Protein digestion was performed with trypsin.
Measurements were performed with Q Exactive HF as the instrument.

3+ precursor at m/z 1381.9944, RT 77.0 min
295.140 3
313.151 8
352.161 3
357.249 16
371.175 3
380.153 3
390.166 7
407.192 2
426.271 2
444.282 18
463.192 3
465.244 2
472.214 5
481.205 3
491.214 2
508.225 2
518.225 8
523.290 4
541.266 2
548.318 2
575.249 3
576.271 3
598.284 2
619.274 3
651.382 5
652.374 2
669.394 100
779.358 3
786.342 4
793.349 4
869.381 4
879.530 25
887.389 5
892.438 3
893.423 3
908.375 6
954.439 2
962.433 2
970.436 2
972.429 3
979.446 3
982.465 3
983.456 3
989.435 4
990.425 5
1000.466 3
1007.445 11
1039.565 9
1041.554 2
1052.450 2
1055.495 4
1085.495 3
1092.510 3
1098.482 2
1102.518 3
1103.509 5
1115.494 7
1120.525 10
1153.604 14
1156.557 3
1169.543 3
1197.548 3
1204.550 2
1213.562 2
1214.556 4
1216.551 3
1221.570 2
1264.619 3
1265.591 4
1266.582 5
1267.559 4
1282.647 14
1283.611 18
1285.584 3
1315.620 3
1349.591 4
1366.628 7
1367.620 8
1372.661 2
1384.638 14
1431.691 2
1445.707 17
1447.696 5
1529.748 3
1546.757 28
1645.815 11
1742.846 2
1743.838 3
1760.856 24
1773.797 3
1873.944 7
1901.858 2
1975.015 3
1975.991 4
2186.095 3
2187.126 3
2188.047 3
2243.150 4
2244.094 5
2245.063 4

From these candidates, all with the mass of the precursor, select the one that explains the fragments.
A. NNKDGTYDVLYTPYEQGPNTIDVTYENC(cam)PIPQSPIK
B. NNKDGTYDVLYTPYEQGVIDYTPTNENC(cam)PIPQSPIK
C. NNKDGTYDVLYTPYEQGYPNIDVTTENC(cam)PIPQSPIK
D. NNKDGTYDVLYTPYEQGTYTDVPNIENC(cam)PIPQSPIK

Option A. Matches (b and y ions) = 22 for A, 18 for B, 18 for C and 18 for D.

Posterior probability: 99%
Identified fragments: 295.140 PNT-H2O internal; 313.151 PNT internal; 357.249 y3; 371.175 C(cam)PI internal; 390.166 PYE internal; 426.271 y4-H2O; 444.282 y4; 472.214 b4; 491.214 TPYE internal; 518.225 PYEQ internal; 523.290 PIPQS internal; 541.266 PNTID internal; 575.249 PYEQG internal; 651.382 y6-H2O; 669.394 y6; 793.349 b7; 879.530 y8; 908.375 b8; 979.446 a9; 989.435 b9-H2O; 990.425 b9-NH3; 1007.445 b9; 1039.565 y9; 1085.495 b19 2+; 1102.518 b10-H2O; 1103.509 b10-NH3; 1120.525 b10; 1153.604 y10; 1265.591 b11-H2O; 1282.647 y11; 1366.628 b12-H2O; 1367.620 b12-NH3; 1384.638 b12; 1445.707 y12; 1546.757 y13; 1645.815 y14; 1742.846 y15-H2O; 1743.838 y15-NH3; 1760.856 y15; 1773.797 b15; 1873.944 y16; 1901.858 b16; 2186.095 y19